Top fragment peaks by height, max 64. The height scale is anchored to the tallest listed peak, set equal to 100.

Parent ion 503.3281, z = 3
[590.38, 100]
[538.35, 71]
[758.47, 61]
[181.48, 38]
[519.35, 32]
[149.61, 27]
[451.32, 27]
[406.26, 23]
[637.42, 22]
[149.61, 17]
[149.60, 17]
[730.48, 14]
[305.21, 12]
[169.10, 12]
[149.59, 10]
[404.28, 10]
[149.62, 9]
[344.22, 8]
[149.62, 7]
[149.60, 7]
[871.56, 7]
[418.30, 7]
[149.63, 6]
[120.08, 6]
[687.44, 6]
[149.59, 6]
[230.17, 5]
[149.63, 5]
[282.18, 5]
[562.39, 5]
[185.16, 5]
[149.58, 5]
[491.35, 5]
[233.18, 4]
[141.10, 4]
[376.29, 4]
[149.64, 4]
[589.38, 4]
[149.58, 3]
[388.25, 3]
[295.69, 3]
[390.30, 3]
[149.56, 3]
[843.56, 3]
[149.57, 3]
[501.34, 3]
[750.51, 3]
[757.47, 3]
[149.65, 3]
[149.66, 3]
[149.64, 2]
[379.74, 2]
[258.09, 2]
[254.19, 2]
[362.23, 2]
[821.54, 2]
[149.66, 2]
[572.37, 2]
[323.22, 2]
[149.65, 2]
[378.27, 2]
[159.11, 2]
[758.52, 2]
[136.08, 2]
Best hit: [+304.2071]-TIAPALVSK[+304.2071]
Confidence in the match: 99%
Modifications: a TMTpro tag on the N-terminus and a TMTpro tag on K9 | Elemental formula: C57[13C]14H124N12[15N]4O18 | Calculated mass: 1506.9631 Da | Mass error: -0.4 ppm | Explained intensity: 61% | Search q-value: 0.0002 | Observed mass: 1506.962 Da
Peak identities: 451.32 = y1; 538.35 = y2; 637.42 = y3; 750.51 = y4; 821.54 = y5; 406.26 = b1; 519.35 = b2; 590.38 = b3; 687.44 = b4; 758.47 = b5; 871.56 = b6; 501.34 = b2-H2O; 572.37 = b3-H2O; 378.27 = a1; 491.35 = a2; 562.39 = a3; 730.48 = a5; 843.56 = a6; 141.10 = internal-AP-CO; 169.10 = internal-AP; 282.18 = internal-IAP; 305.21 = whole tag

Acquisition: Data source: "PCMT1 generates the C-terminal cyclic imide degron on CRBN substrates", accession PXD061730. Species listed for the study: Homo sapiens and Mus musculus. Recorded for this sample: run type: fraction series; material: hippocampus; tmt channels: wild type and Crbn knockout mice (4 each); fraction: 4. Proteolysis: trypsin. Fragmentation was carried out by HCD, with Orbitrap Eclipse as the instrument.